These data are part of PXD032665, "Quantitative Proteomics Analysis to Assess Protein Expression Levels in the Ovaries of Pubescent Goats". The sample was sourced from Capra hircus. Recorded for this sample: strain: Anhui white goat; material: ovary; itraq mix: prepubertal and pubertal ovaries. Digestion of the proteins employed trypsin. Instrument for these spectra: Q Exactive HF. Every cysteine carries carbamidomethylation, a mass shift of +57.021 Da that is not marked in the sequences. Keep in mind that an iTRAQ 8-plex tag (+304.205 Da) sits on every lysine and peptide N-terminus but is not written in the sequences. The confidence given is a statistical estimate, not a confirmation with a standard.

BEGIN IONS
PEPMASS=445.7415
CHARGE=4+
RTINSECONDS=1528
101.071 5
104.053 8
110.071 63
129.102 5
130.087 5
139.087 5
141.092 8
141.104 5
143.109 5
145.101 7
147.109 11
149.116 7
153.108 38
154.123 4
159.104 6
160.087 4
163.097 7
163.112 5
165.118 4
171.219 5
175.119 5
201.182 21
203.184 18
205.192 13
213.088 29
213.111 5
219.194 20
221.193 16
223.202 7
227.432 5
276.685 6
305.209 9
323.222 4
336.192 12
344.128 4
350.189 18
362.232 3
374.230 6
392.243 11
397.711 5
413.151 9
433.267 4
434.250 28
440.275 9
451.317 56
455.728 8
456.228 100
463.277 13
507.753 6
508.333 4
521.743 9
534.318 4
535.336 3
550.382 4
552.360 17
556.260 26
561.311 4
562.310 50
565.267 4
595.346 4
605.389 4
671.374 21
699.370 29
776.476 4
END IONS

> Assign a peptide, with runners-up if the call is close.
EQHPDMSVTK [almost certain]

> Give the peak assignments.
101.071 -> imm Q | 104.053 -> imm M | 110.071 -> imm H | 213.088 -> internal PD | 276.685 -> y(2)++ | 305.209 -> whole tag | 344.128 -> internal PDM | 350.189 -> b(3)++ | 434.250 -> b(1) | 451.317 -> y(1) | 456.228 -> b(5)++ | 521.743 -> b(6)++ | 534.318 -> a(2) | 535.336 -> y(2)-NH3 | 552.360 -> y(2) | 556.260 -> b(7)-H2O++ | 562.310 -> b(2) | 565.267 -> b(7)++ | 671.374 -> a(3) | 699.370 -> b(3)

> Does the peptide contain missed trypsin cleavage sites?
No missed sites.